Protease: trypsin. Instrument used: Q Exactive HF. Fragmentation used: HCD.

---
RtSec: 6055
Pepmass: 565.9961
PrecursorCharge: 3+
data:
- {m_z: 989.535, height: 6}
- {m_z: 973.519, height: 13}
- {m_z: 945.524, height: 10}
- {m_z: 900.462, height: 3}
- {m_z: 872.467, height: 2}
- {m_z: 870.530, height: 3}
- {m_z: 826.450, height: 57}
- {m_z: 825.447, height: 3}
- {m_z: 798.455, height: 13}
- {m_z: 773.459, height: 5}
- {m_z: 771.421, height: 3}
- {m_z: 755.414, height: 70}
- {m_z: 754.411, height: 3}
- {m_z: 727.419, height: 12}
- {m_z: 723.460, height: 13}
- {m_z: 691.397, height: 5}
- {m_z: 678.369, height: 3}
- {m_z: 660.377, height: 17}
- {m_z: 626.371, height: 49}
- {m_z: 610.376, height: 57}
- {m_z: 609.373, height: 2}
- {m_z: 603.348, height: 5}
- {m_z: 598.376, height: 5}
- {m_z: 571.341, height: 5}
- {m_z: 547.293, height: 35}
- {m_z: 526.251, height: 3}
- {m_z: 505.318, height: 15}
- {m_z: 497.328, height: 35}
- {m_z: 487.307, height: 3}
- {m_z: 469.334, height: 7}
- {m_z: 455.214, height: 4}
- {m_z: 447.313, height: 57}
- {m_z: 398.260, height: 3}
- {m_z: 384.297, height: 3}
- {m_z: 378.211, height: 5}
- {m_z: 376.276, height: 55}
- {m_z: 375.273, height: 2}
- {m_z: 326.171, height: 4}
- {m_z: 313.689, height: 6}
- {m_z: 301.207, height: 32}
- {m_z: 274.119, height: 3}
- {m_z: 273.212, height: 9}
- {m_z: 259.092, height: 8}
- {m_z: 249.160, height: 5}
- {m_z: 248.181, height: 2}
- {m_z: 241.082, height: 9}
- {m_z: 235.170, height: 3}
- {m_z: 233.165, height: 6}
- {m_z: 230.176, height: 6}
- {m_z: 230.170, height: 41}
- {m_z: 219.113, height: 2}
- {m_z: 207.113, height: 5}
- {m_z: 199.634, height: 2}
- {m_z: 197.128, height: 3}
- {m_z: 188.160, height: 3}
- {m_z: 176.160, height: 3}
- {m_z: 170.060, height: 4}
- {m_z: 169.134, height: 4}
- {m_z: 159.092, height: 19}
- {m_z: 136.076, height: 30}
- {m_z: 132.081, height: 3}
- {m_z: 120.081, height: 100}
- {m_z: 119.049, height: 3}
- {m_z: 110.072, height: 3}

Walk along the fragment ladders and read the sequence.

The precursor at m/z 565.9961 with charge 3+ has a neutral mass of 1694.966 Da.

From the C-terminus, the y series, with water plus one proton (19.018) as its origin:
y1 376.276: +357.258 = K(+229.16)
y2 447.313: +71.037 = A
y3 610.376: +163.063 = Y
y4 723.460: +113.084 = L/I
y5 870.530: +147.070 = F
Step from the last y ion to MH+: 825.44 = a gap (residues unknown)

b ladder, starting at 1.007 for a proton, read from the N-terminus:
b1 301.207: +300.200 = A with the terminal +229.16
b2 398.260: +97.053 = P
b3 497.328: +99.068 = V
b4 626.371: +129.043 = E
b5 755.414: +129.043 = E
b6 826.450: +71.036 = A
b7 973.519: +147.069 = F

With a calculated mass of 1694.965 Da, [TMT6plex]-APVEEAFLYAK[TMT6plex] is the matched peptide. These steps cannot tell L from I.

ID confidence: 99%
Identified fragments: 120.081 (imm(F)); 136.076 (imm(Y)); 169.134 (internal PV-CO); 197.128 (internal PV); 219.113 (internal AF); 230.170 (whole tag); 241.082 (internal EE-H2O); 259.092 (internal EE); 273.212 (a1); 301.207 (b1); 326.171 (internal PVE); 376.276 (y1); 398.260 (b2); 447.313 (y2); 455.214 (internal PVEE); 469.334 (a3); 497.328 (b3); 526.251 (internal PVEEA); 598.376 (a4); 610.376 (y3); 626.371 (b4); 723.460 (y4); 727.419 (a5); 755.414 (b5); 798.455 (a6); 826.450 (b6); 870.530 (y5); 945.524 (a7); 973.519 (b7)